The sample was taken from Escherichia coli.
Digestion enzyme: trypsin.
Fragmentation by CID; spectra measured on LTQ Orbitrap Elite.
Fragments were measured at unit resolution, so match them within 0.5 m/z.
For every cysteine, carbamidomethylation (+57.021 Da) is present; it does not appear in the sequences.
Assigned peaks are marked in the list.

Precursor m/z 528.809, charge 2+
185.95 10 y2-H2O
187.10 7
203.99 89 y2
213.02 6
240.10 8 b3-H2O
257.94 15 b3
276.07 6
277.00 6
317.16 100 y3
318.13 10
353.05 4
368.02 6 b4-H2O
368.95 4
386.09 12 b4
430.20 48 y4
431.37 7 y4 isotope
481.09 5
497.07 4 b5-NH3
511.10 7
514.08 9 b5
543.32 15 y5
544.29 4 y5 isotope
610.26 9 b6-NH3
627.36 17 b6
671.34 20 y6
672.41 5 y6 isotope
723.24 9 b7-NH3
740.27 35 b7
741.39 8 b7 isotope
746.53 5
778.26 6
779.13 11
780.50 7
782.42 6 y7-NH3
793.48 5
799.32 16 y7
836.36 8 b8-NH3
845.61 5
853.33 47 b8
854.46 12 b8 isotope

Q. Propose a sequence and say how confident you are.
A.
1. AGEQQIIIGK (very strong)